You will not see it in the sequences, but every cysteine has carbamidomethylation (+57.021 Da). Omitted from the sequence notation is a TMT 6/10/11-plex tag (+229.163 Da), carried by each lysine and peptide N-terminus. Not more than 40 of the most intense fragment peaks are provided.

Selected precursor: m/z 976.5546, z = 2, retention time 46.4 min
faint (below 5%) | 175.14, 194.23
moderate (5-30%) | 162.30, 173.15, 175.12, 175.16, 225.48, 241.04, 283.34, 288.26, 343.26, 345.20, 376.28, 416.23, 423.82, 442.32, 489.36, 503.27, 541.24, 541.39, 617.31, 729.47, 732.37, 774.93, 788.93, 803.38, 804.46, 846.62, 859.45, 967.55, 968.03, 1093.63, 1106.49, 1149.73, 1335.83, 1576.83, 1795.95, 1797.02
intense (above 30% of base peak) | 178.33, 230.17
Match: DASNWSTDKLK, near certain
Molecular formula: C78[13C]12H145N18[15N]3O26 | Calculated mass: 1951.0983 Da | Share of listed intensity explained: 47% | Protein: Activator of 90 kDa heat shock protein ATPase homolog 1 (AHSA1, O95433) | Location: 31-41 | Observed mass: 1951.095 Da | Residues the ladder does not order: S6-D8
Labelled peaks: 230.17 [intact tag]; 345.20 [b1]; 376.28 [y1]; 416.23 [b2]; 489.36 [y2]; 503.27 [b3]; 617.31 [b4]; 732.37 [b9²⁺]; 788.93 [b10²⁺]; 803.38 [b5]; 804.46 [y10²⁺]; 846.62 [y3]; 967.55 [prec-H2O²⁺]; 1106.49 [b8]; 1149.73 [y6]; 1335.83 [y7]; 1576.83 [b10]

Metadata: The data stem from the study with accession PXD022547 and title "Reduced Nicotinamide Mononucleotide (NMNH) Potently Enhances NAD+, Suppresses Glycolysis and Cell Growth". Derived from Homo sapiens. Sample details: material: cultured cells. Protein cleavage by trypsin. Instrument: Orbitrap Fusion Lumos; fragmentation: HCD.